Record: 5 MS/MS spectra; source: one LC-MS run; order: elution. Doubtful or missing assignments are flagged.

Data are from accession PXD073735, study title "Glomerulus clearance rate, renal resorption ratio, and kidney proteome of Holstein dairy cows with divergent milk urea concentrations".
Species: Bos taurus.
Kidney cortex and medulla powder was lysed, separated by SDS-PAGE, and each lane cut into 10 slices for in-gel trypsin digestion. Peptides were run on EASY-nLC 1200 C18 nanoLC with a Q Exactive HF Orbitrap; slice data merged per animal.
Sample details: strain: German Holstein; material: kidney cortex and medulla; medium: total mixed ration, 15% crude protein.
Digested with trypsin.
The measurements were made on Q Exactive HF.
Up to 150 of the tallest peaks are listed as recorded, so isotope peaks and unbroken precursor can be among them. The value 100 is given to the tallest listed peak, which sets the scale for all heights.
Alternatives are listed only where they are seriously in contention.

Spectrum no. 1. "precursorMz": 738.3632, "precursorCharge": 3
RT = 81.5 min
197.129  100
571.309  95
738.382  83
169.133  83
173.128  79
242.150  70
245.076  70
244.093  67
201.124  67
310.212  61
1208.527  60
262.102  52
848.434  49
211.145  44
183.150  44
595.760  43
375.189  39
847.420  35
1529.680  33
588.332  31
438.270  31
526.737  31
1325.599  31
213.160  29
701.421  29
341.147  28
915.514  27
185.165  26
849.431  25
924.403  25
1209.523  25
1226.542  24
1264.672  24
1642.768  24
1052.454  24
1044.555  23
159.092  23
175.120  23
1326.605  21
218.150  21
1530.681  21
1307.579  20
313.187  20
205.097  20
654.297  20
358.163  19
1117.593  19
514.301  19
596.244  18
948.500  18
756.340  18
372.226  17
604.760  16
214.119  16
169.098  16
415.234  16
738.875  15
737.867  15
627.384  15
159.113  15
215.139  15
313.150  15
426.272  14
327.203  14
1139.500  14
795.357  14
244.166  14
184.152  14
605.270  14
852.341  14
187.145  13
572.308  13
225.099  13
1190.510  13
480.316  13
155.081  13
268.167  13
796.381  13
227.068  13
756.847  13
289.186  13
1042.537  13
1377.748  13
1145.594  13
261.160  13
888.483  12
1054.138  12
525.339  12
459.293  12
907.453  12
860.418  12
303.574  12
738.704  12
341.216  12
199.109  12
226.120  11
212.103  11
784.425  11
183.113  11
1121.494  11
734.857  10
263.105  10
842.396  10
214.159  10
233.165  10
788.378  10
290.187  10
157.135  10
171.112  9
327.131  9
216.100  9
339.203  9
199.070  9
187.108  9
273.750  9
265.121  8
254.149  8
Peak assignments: 173.128: a2, 183.113: b2-H2O, 201.124: b2, 244.093: y2-H2O, 245.076: y2-NH3, 262.102: y2, 263.105: y2 isotope, 268.167: int. GIP, 310.212: int. IPV, 341.216: int. VLQ, 358.163: y3-NH3, 375.189: y3, 415.234: int. FGIP, 438.270: int. PVLQ, 526.737: b10 2+, 571.309: y5, 572.308: y5 isotope, 604.760: b12-H2O 2+, 654.297: b13-H2O 2+, 756.340: b15-H2O 2+, 756.847: b15-H2O 2+ isotope, 795.357: b8, 888.483: y8, 924.403: b9, 1052.454: b10, 1121.494: b11-H2O, 1139.500: b11, 1208.527: b12-H2O, 1209.523: b12-H2O isotope, 1226.542: b12, 1307.579: b13-H2O, 1325.599: b13, 1326.605: b13 isotope, 1529.680: b15, 1530.681: b15 isotope, 1642.768: b16
Candidate sequences:
#1 TVIGDHGDEQSSVFGIPVLQD, probability 0.99
Theoretical neutral mass: 2212.0648 Da
Backbone bonds with an ion: 11 of 20
Protein's organism: Bos taurus
Peptide ends: one end was not made by the enzyme

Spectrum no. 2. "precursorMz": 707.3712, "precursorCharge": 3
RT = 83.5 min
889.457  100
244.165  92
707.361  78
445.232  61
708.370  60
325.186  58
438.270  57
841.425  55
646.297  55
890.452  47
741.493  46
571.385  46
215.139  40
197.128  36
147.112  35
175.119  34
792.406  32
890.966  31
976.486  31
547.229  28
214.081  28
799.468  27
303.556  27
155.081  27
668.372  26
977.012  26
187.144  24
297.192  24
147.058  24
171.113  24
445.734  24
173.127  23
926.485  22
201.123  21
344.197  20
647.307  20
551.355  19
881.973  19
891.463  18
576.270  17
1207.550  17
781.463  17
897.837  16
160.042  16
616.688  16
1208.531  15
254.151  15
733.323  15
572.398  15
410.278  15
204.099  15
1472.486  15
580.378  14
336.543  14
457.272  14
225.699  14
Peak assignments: 147.112: y1, 187.144: a2, 197.128: b2-H2O, 215.139: b2, 244.165: y2, 325.186: int. PGGL, 344.197: b3-H2O, 438.270: int. PGGLL, 445.232: y8 2+, 445.734: y8 2+ isotope, 457.272: y4, 547.229: int. PGFMN, 551.355: int. PGGLLI, 646.297: int. PGFMNV, 647.307: int. PGFMNV isotope, 668.372: b7-H2O, 781.463: b8-H2O, 792.406: y7, 799.468: b8, 889.457: y8, 976.486: y9, 1207.550: y11
Candidate sequences:
#1 LTFPGGLLIGC[+71.0371]SPGFMNVPK isolated at M+1, probability 0.90
Theoretical neutral mass: 2118.1006 Da
Backbone bonds with an ion: 9 of 19
Protein's organism: Bos taurus

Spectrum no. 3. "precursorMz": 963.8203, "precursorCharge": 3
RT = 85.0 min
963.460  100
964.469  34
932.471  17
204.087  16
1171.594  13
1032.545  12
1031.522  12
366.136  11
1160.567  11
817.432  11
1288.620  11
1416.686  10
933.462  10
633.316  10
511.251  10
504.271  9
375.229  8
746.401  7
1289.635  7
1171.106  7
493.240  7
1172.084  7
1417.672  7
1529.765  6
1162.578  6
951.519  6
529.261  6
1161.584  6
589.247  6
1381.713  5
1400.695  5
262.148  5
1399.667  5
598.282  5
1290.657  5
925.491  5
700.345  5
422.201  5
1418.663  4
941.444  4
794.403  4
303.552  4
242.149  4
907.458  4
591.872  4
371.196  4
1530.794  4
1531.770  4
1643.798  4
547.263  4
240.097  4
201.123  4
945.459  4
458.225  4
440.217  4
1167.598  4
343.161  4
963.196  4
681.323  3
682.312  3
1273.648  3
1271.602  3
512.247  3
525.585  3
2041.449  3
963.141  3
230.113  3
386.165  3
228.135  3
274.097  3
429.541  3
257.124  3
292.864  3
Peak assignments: 201.123: int. VT, 242.149: int. IQ, 257.124: int. QQ, 262.148: y2, 371.196: b4-H2O, 375.229: y3, 386.165: int. QQE, 458.225: b5-H2O, 504.271: y4, 529.261: b6-H2O, 547.263: b6, 633.316: y5, 700.345: y12-NH3 2+, 746.401: y6, 817.432: y7, 932.471: y8, 1031.522: y9, 1160.567: y10, 1162.578: y21-H2O 2+, 1171.594: y21 2+, 1271.602: y11-NH3, 1288.620: y11, 1399.667: y12-NH3, 1416.686: y12, 1529.765: y13
Candidate sequences:
#1 SVTTSAPGSEN[+0.9840]LTLIQQEVDALEELSR isolated at M+1, probability 0.70
#2 SVTTSAPGSENLTLIQQEVDALEELSR isolated at M+2, probability 0.20
Either deamidation, or the instrument picked a heavier isotope.

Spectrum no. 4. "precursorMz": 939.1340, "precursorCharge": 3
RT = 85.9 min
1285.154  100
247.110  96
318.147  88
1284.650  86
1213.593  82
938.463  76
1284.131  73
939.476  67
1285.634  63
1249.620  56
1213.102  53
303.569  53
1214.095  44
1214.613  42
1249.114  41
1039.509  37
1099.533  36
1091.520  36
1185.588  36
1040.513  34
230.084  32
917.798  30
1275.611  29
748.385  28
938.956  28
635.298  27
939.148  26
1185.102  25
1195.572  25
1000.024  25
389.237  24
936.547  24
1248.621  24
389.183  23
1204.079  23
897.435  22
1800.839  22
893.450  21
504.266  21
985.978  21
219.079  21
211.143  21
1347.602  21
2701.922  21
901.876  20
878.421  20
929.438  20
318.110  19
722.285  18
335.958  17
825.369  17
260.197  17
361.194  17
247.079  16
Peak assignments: 219.079: int. M[+15.9949]A, 247.110: b2, 260.197: y2, 318.147: b3, 389.183: b4, 389.237: y3, 504.266: y4, 635.298: y5, 748.385: y6, 929.438: y15 2+, 938.463: parent 3+, 985.978: y16 2+, 1039.509: y8, 1040.513: y8 isotope, 1099.533: y18 2+, 1204.079: b22-H2O 2+, 1213.102: y21 2+, 1248.621: y22 2+, 1249.114: y22 2+ isotope, 1249.620: y22 2+ 2nd isotope, 1275.611: y23-NH3 2+, 1284.131: y23 2+, 1800.839: y14
Candidate sequences:
#1 VM[+15.9949]AAGGLQVLGHMHQEVYQIMDEIK isolated at M+2, probability 0.99
Theoretical neutral mass: 2812.3710 Da
Backbone bonds with an ion: 13 of 24
Protein's organism: Bos taurus

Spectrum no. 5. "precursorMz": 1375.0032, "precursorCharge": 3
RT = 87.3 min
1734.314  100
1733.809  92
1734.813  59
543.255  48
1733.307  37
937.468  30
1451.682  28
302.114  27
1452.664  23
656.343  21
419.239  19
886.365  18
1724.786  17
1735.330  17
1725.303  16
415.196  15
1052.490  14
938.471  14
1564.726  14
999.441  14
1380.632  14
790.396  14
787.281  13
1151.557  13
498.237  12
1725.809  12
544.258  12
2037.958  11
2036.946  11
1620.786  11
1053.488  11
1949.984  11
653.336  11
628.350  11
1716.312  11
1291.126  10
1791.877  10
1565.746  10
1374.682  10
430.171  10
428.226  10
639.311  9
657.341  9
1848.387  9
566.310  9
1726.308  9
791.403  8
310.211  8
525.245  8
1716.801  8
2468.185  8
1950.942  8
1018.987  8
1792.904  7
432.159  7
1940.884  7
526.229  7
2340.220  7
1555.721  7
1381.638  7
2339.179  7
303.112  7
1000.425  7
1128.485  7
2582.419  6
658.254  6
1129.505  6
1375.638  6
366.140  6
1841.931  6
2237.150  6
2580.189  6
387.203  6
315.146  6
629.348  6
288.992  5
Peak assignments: 302.114: int. WD, 303.112: int. C[+71.0371]Q, 315.146: int. QW, 415.196: int. WDI, 419.239: y3, 428.226: b3, 430.171: int. QWD, 525.245: b4-H2O, 526.229: b4-NH3, 543.255: b4, 544.258: b4 isotope, 566.310: y4, 639.311: b5-NH3, 653.336: y5, 656.343: b5, 657.341: b5 isotope, 790.396: y6, 791.403: y6 isotope, 937.468: y7, 938.471: y7 isotope, 1018.987: y18 2+, 1052.490: y8, 1053.488: y8 isotope, 1151.557: y9, 1380.632: y11, 1381.638: y11 isotope, 1451.682: y12, 1555.721: y27 2+, 1564.726: y13, 1724.786: y30-NH3 2+, 1733.307: y30 2+, 1733.809: y30 2+ isotope, 1734.314: y30 2+ 2nd isotope, 1734.813: y30 2+ 3rd isotope, 1791.877: y15, 2036.946: y18, 2037.958: y18 isotope
Candidate sequences:
#1 LQWDIPEEC[+71.0371]QEVIETSLSSANLLANDVDFHSFPFR isolated at M+2, probability 0.90
Theoretical neutral mass: 4119.9524 Da
Backbone bonds with an ion: 16 of 34
Protein's organism: Bos taurus